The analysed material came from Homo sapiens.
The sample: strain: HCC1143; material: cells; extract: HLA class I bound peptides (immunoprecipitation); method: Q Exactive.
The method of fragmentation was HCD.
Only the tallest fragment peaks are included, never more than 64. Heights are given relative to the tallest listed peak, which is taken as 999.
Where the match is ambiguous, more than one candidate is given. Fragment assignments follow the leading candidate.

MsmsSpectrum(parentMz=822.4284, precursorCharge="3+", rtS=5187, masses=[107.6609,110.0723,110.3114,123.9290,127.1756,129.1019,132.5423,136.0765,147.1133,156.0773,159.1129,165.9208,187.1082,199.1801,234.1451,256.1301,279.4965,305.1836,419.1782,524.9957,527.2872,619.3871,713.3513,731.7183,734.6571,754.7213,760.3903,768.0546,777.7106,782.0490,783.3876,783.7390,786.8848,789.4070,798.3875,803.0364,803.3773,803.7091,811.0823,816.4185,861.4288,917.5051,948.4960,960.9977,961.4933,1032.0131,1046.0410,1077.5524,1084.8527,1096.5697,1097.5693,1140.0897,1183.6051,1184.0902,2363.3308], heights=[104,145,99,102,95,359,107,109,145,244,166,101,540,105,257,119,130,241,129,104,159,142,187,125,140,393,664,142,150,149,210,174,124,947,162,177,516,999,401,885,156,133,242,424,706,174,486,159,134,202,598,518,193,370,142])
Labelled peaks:
mz,ion
147.1133,y1
234.1451,y2
305.1836,y3
619.3871,y6
948.4960,y9
1077.5524,y10
960.9977,y17^2
1046.0410,y19^2
1096.5697,y20^2
1140.0897,y21^2
760.3903,y21^3
1183.6051,y22^2
789.4070,y22^3
187.1082,b2
129.1019,y1-H2O
256.1301,b3-H2O
527.2872,b6-H2O
159.1129,a2
816.4185,parent-H2O^3
961.4933,y17^2 M+1
Call: VSSTGLSLKKEEEEEEASKVASK - very high, 99%
Modifications: none; Formula: C103H177N27O42; Theoretical neutral mass: 2464.2544 Da; Mass error: +3.6 ppm; Bonds covered: 11 of 22; Protein match: Alpha-internexin (INA, Q16352); Protein positions: 439-461; Residues the ladder does not order: G5-L6, S7-E13, E15-A17, S18-V20